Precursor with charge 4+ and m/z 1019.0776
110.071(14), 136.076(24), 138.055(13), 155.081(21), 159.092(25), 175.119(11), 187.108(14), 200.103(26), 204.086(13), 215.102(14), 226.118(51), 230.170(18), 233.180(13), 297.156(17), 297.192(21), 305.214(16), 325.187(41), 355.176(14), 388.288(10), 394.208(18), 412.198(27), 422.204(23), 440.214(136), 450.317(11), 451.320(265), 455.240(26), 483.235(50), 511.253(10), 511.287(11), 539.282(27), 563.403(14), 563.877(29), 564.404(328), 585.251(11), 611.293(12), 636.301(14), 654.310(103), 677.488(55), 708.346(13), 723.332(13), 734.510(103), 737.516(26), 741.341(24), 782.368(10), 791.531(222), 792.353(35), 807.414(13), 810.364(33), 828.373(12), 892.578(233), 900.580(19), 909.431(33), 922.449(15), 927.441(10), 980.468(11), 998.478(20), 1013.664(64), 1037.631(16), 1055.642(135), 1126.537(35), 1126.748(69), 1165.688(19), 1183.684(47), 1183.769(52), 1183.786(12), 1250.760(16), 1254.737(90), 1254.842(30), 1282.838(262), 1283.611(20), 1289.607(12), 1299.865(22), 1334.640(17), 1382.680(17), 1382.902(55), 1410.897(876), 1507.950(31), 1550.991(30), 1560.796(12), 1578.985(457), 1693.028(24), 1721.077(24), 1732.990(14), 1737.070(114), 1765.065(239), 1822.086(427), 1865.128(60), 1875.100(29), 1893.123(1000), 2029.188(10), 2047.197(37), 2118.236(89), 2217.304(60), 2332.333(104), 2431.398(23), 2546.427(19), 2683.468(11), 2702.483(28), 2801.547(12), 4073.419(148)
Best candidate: [TMTpro]-K[TMTpro]YLLGVQPAWGAPGAVDVDSSVAQYTGGIIK[TMTpro]
Probability: 0.99
Bonds covered: 26 of 30; Species: Rattus norvegicus; Precursor neutral mass: 4072.281 Da
Matched peaks: 136.076 imm(Y); 155.081 internal PG; 159.092 imm(W); 187.108 internal SV; 200.103 internal AQ; 215.102 internal VD; 226.118 internal QP; 297.156 internal QPA; 305.214 cleaved tag; 325.187 internal VQP; 355.176 internal PAW; 412.198 internal PAWG; 440.214 internal PGAVD; 451.320 y1; 483.235 internal QPAW; 539.282 internal PGAVDV; 563.877 b4++; 564.404 y2; 677.488 y3; 734.510 y4; 737.516 b1; 791.531 y5; 892.578 y6; 900.580 b2; 1013.664 b3; 1037.631 y7-H2O; 1055.642 y7; 1126.748 b4; 1165.688 y8-H2O; 1183.769 b5; 1254.737 y9; 1254.842 a6; 1282.838 b6; 1382.902 a7; 1410.897 b7; 1507.950 b8; 1550.991 a9; 1578.985 b9; 1737.070 a10; 1765.065 b10; 1822.086 b11; 1865.128 a12; 1875.100 b12-H2O; 1893.123 b12; 2029.188 b14-H2O; 2047.197 b14; 2118.236 b15; 2217.304 b16; 2332.333 b17; 2431.398 b18; 2546.427 b19; 2702.483 b21-H2O; 2801.547 b22-H2O

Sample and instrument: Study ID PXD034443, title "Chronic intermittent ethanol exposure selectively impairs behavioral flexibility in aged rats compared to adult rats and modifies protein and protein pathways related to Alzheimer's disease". Origin (species): Rattus norvegicus. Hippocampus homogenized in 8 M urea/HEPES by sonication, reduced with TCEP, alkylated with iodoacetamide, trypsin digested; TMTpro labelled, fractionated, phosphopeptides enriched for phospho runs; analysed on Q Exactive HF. Sample conditions: material: hippocampus; time: aged (70 weeks old at start); tmt mix: ethanol gavage and water gavage rats; fraction: 20. Proteins were cut into peptides with trypsin. Run on Q Exactive HF.